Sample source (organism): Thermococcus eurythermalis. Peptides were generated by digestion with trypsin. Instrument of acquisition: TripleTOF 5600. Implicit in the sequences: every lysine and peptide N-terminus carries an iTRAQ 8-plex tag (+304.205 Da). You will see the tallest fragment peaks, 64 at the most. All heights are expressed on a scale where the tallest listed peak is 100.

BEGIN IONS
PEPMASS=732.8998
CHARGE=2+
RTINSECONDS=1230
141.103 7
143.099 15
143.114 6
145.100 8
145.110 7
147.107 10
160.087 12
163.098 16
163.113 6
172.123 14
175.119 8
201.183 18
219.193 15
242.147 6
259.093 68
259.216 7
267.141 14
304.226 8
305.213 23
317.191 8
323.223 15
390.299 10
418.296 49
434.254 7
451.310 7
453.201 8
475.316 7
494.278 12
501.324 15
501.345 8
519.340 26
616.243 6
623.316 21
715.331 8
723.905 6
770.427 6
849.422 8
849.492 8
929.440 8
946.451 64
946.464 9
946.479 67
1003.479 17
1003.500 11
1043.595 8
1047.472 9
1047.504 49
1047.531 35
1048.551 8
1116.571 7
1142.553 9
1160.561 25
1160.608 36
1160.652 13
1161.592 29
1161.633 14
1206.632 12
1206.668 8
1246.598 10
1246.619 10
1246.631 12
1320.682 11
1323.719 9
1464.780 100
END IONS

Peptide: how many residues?
Number of residues: 10.

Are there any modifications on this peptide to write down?
None to report.

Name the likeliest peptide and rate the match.
ITPPEEYVGR
ID confidence: 99%

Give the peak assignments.
175.12	y1
494.28	y4
623.32	y5
849.42	y7
946.46	y8
1047.50	y9
418.30	b1
519.34	b2
929.44	y8-17
501.32	b2-18
1116.57	b7-18
390.30	a1
723.91	precursor-18^2+
453.20	internal PPEE
715.33	internal PPEEYV
305.21	tag ion

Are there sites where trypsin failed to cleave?
Missed sites: 0.

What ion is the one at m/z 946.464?
The peak at m/z 946.464 is y8: the last 8 residues (PPEEYVGR), charge 1+.

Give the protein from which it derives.
Peptide ABC transporter ATPase (TEU_03205, A0A097QSH3), residues 150 to 159.

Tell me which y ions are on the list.
y1, y4, y5, y7, y8 and y9.